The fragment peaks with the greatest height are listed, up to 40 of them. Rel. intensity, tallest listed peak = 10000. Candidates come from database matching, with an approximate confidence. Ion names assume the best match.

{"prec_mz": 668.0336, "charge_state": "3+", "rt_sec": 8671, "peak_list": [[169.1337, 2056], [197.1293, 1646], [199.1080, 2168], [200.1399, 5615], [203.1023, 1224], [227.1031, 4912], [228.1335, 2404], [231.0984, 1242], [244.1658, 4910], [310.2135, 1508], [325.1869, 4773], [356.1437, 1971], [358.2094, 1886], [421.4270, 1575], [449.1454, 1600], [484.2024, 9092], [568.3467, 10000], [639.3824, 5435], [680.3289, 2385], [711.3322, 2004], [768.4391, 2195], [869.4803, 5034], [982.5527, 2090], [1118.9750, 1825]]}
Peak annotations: y2 +PK at 244.17, y3 +N at 358.21, y5 +PL at 568.35, y6 +A at 639.38, y8 +TE at 869.48, y9 +L at 982.55, b2 +(+57.02)-VA at 228.13, b3 +P at 325.19, b6 +EEQ at 711.33, a2 at 200.14, int(PV-CO) at 169.13, int(PV) at 197.13, int(PE-CO) at 199.11, int(TE-CO) at 203.10, int(PE) at 227.10, int(TE) at 231.10, int(PVL) at 310.21, int(PEE) at 356.14, int(PEEQ) at 484.20, int(PEEQPV) at 680.33
Peptide: (+57.02)-VAPEEQPVLLTEAPLNPK
ID confidence: medium

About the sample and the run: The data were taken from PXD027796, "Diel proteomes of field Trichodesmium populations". Recorded for this sample: organism: Trichodesmium; material: colonies of mixed morphology; setting: open ocean surface, subtropical Atlantic; extract: SDS protein extract, tryptic digest. Digestion enzyme: trypsin. The spectra were recorded on Q Exactive HF.